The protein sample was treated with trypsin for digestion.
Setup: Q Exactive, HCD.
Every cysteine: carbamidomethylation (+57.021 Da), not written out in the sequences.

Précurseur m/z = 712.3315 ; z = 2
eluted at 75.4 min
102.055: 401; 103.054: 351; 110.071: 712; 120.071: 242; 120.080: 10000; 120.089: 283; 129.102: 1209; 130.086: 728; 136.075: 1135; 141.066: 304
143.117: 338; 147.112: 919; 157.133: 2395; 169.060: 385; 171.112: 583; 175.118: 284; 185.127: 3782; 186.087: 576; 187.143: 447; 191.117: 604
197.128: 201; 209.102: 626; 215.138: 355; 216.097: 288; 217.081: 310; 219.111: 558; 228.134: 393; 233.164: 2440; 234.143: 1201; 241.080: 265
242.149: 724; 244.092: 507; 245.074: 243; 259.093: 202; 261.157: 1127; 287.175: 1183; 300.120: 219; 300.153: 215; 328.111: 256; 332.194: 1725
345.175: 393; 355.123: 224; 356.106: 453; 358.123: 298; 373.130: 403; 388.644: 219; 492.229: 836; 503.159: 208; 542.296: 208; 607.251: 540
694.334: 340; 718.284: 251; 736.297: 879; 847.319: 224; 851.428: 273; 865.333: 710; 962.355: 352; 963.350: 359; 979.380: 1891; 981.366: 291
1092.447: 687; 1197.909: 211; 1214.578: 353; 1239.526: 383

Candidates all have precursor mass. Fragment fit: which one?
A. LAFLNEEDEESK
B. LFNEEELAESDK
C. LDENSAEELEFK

Best fit: A

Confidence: near certain
Identified fragments: 147.112 (y1) | 234.143 (y2) | 492.229 (y4) | 607.251 (y5) | 736.297 (y6) | 865.333 (y7) | 979.380 (y8) | 1092.447 (y9) | 1239.526 (y10) | 185.127 (b2) | 332.194 (b3) | 129.102 (y1-H2O) | 130.086 (y1-NH3) | 345.175 (y3-H2O) | 718.284 (y6-H2O) | 847.319 (y7-H2O) | 962.355 (y8-NH3) | 542.296 (b5-NH3) | 157.133 (a2) | 191.117 (int AF-CO) | 216.097 (int NE-CO) | 217.081 (int ES) | 219.111 (int AF) | 228.134 (int LN) | 233.164 (int FL-CO) | 241.080 (int EE-H2O) | 244.092 (int NE) | 245.074 (int ED) | 259.093 (int EE) | 261.157 (int FL) | 503.159 (int EEDE) | 102.055 (immonium E) | 120.080 (immonium F) | 963.350 (y8-NH3 M+1)